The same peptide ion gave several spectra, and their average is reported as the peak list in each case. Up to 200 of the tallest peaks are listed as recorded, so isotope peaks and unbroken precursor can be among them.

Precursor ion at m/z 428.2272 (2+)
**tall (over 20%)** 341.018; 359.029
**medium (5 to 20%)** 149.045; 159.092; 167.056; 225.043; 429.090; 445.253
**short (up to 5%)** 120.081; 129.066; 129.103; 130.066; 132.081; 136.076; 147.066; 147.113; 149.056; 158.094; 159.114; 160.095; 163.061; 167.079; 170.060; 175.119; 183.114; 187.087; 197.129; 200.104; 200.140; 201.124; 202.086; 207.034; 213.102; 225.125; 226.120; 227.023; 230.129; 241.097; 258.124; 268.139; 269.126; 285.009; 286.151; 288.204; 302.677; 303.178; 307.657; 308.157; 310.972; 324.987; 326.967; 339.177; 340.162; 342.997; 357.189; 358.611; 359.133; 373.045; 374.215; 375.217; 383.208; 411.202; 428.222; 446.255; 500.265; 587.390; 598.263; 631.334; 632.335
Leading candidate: Q(pyro)IWAAQR, probability 0.99
Calculated monoisotopic mass: 854.4399 Da
Cleavages seen: 5 of 6
Identified fragments: 175.119 [y(1)]; 303.178 [y(2)]; 374.215 [y(3)]; 445.253 [y(4)]; 631.334 [y(5)]; 225.125 [b(2)]; 411.202 [b(3)]; 158.094 [y(1)-17]; 286.151 [y(2)-17]; 357.189 [y(3)-17]; 307.657 [y(5)-17(2+)]; 197.129 [a(2)]; 383.208 [a(3)]; 428.222 [prec(2+)]; 159.092 [imm. W]; 160.095 [imm. W isotope]; 308.157 [y(5)-17(2+) isotope]; 375.217 [y(3) isotope]; 446.255 [y(4) isotope]; 632.335 [y(5) isotope]

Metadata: The biological material was derived from Escherichia coli. Fragmentation: HCD.